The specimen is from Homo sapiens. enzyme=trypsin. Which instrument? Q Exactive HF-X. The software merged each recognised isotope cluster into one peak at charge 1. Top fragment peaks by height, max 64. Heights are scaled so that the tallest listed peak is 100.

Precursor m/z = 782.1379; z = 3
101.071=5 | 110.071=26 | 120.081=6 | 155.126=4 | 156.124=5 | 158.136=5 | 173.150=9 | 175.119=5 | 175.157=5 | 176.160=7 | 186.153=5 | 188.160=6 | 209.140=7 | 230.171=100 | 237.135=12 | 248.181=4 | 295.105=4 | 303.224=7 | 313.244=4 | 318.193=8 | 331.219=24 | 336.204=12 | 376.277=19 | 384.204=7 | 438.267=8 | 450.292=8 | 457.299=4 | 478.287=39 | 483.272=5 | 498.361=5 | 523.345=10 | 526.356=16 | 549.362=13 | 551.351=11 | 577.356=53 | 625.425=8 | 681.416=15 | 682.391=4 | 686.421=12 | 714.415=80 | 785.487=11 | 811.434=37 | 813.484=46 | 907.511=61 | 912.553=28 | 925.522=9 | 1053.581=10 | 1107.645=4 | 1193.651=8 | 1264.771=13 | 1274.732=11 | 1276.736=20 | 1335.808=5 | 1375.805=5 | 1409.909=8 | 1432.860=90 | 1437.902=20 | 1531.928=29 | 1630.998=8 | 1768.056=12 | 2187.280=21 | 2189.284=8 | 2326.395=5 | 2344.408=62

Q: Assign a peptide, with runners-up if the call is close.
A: [TMT6plex]-TFVHVVPAK[TMT6plex]PEGTFK[TMT6plex], 0.99

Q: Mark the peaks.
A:
* 110.07 = Imm-H
* 120.08 = Imm-F
* 209.14 = VH-CO internal
* 230.17 = tag ion
* 237.14 = VH internal
* 303.22 = a1
* 331.22 = b1
* 336.20 = VHV internal
* 376.28 = y1
* 384.20 = FVH internal
* 450.29 = a2
* 478.29 = b2
* 483.27 = FVHV internal
* 523.35 = y2
* 526.36 = PAK[TMT6plex] internal
* 549.36 = a3
* 577.36 = b3
* 625.43 = VPAK[TMT6plex] internal
* 681.42 = y4
* 686.42 = a4
* 714.42 = b4
* 785.49 = a5
* 813.48 = b5
* 907.51 = y6
* 912.55 = b6
* 1264.77 = y7
* 1335.81 = y8
* 1409.91 = a9
* 1432.86 = y9
* 1437.90 = b9
* 1531.93 = y10
* 1631.00 = y11
* 1768.06 = y12
* 2344.41 = p

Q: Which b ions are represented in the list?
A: b1, b2, b3, b4, b5, b6 and b9.

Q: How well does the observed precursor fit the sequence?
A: Error in ppm: -0.2 (calculated m/z 782.1381).

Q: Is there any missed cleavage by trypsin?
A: No missed sites.

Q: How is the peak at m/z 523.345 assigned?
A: The ion y2 gives the peak at m/z 523.345; it corresponds to the last 2 residues (FK), charge 1+.